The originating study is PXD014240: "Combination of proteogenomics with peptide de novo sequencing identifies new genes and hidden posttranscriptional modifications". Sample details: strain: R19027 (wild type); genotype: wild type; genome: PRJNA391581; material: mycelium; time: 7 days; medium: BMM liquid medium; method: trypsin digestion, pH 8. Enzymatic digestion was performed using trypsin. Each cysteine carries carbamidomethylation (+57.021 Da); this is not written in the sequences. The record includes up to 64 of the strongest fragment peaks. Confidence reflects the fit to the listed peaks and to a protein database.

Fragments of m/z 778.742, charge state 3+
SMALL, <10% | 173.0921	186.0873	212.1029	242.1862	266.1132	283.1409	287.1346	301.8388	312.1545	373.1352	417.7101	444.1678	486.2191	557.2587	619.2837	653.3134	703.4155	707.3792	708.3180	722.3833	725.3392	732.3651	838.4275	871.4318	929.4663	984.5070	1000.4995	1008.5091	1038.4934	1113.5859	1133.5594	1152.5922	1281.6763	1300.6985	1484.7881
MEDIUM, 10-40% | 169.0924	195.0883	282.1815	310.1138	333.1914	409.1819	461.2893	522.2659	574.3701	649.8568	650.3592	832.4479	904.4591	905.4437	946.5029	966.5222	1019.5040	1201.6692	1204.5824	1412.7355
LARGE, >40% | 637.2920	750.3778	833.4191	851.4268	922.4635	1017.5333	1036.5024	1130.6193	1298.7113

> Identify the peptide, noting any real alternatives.
HGDVLDLTANPALANEELKWK
Chance of being right: 99%

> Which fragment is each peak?
173.0921 (internal TA) | 186.0873 (internal AN) | 195.0883 (b2) | 212.1029 (internal NP) | 242.1862 (internal LK) | 282.1815 (internal PAL) | 283.1409 (internal ANP) | 287.1346 (internal TAN) | 310.1138 (b3) | 333.1914 (y2) | 373.1352 (internal NEE) | 409.1819 (b4) | 461.2893 (y3) | 486.2191 (internal NEEL) | 522.2659 (b5) | 574.3701 (y4) | 619.2837 (b6-H2O) | 637.2920 (b6) | 649.8568 (y11^2) | 703.4155 (y5) | 722.3833 (a7) | 732.3651 (b7-H2O) | 750.3778 (b7) | 832.4479 (y6) | 833.4191 (b8-H2O) | 851.4268 (b8) | 904.4591 (b9-H2O) | 922.4635 (b9) | 929.4663 (y7-NH3) | 946.5029 (y7) | 1000.4995 (y8-NH3) | 1008.5091 (a10) | 1017.5333 (y8) | 1036.5024 (b10) | 1113.5859 (y9-NH3) | 1130.6193 (y9) | 1133.5594 (b11) | 1201.6692 (y10) | 1204.5824 (b12) | 1281.6763 (y11-NH3) | 1298.7113 (y11) | 1412.7355 (y12)

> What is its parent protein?
UDP-glucose 4-epimerase (SMACR_01166, A0A8S8ZHJ5), residues 312 to 332.

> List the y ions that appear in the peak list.
y2, y3, y4, y5, y6, y7, y8, y9, y10, y11 and y12.